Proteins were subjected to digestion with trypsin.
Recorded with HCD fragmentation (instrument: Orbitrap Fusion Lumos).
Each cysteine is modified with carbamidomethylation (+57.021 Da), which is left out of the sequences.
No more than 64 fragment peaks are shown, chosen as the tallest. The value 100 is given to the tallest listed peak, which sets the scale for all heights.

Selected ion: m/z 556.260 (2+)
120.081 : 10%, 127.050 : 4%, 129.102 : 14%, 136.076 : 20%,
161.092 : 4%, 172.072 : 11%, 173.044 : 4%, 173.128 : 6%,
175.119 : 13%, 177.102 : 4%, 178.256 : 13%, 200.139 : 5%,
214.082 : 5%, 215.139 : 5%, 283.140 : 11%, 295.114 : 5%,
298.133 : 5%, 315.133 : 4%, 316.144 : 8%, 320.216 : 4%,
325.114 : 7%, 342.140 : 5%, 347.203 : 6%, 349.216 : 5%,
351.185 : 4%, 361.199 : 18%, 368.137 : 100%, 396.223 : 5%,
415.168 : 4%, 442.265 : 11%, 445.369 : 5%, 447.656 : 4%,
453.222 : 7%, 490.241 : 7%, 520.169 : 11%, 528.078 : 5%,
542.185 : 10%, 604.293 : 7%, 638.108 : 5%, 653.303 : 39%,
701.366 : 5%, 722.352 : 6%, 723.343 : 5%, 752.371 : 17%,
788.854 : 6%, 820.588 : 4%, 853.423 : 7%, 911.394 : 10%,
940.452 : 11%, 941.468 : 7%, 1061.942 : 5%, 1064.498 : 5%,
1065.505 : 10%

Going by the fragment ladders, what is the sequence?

Precursor at m/z 556.260 and 2+, hence neutral mass 1110.505 Da.

y series | from C-terminus | start H2O + H+ (19.018):
y1 175.119: +156.101 = R
y2 361.199: +186.080 = W
y3 490.241: +129.042 = E
y4 653.303: +163.062 = Y
y5 752.371: +99.068 = V
y6 853.423: +101.052 = T
y7 940.452: +87.029 = S
Remaining mass between the last y ion and MH+: 171.06 = tentatively G + N, order unknown

So far the sequence reads [gap 171.06]STVYEWR, with masses in place of the unread parts.

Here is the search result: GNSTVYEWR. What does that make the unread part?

171.06: GN, 171.064 by calculation
Its calculated mass is 1110.509 Da, and the precursor gives 1110.505.

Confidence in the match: high
Fragment assignments:
- immonium Y, 136.076
- b2, 172.072
- y1, 175.119
- b4-H2O, 342.140
- y2, 361.199
- y3, 490.241
- y4, 653.303
- y5, 752.371
- y6, 853.423
- y7, 940.452